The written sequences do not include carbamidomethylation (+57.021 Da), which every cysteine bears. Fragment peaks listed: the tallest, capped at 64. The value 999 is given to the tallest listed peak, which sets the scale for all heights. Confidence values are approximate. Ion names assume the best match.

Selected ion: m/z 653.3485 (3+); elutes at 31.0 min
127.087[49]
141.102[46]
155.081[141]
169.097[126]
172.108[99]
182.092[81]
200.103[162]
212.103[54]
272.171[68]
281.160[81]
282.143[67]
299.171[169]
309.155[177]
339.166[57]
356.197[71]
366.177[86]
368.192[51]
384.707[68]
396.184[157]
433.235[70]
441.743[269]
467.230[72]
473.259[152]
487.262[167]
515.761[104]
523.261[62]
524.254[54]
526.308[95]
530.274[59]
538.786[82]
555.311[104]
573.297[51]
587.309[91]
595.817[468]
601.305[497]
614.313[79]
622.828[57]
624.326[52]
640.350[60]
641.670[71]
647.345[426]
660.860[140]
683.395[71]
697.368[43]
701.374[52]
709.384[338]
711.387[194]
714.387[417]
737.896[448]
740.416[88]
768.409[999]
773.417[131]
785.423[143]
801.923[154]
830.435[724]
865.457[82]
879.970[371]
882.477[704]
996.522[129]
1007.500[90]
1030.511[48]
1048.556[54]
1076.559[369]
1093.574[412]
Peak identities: 768.41 = b9 | 882.48 = y9 | 601.31 = y6 | 595.82 = y12++ | 647.35 = parent-H2O+++ | 714.39 = y7 | 1093.57 = y11 | 1076.56 = b12 | 441.74 = y9++ | 711.39 = b8 | 309.16 = internal PPN | 299.17 = internal QAV | 487.26 = y5 | 200.10 = internal QA | 801.92 = y18++ | 785.42 = y8 | 155.08 = internal GP | 996.52 = y10 | 169.10 = internal PA | 172.11 = y3++ | 526.31 = b5 | 587.31 = b13++ | 740.42 = a9 | 366.18 = internal GPPN | 865.46 = b10 | 538.79 = b12++ | 614.31 = b14-NH3++ | 683.40 = a8 | 433.24 = b10++ | 272.17 = y2 | 384.71 = b9++ | 640.35 = b7 | 530.27 = b12-NH3++ | 622.83 = b14++ | 1048.56 = a12 | 212.10 = internal PN | 624.33 = y13++ | 127.09 = internal GP-CO | 141.10 = internal PA-CO | 697.37 = y7-NH3
Possible sequences:
1. ARQAVGGAGPPNPAINGSAPR, high, 95%
Chemical formula: C82H136N30O26
Theoretical neutral mass: 1957.0242 Da
Protein match: SHC-transforming protein 1 (SHC1, P29353)
Protein's organism: Homo sapiens
Precursor neutral mass: 1957.024 Da
Residues whose order the peaks leave open: A1-Q3, A4-V5, G17-S18, P20-R21

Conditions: Sample origin: Homo sapiens. Digestion of the proteins employed trypsin. Fragmentation: HCD.